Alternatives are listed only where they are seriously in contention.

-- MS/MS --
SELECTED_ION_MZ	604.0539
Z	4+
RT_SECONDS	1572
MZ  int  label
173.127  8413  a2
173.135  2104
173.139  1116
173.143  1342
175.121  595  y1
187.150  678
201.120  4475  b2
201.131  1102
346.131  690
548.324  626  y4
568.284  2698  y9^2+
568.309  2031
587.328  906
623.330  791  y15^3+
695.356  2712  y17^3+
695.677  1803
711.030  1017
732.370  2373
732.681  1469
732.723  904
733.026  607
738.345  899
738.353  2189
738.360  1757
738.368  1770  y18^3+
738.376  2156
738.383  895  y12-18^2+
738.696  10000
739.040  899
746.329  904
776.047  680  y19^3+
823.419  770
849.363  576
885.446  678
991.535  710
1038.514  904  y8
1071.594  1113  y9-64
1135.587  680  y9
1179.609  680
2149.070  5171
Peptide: SLETDVM[Oxidation]KETKPPYETLLM[Oxidation]R (highly likely)
Modified residues: oxidation on M7 and oxidation on M19; Precursor mass error: -2.1 ppm; Matched intensity: 37%; Bonds covered: 8 of 19; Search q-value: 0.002; Neutral mass: 2412.186 Da; Order not shown by the fragments: T4-D5, V6-K11, P13-T16, L17-M19

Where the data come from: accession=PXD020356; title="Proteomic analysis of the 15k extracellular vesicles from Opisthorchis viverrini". The sample comes from Opisthorchis viverrini. The study characterises the proteome of the larger extracellular vesicles (microvesicles pelleting at 15,000 g) released by the liver fluke Opisthorchis viverrini. Vesicles were split into surface-exposed peptides, luminal cargo and membrane-associated proteins, and each fraction was analysed by LC-MS/MS. Sample conditions: material: extracellular vesicles pelleting at 15,000 g (microvesicles); extract: EV cargo (luminal) proteins. Digestion: trypsin. MS used: TripleTOF 6600.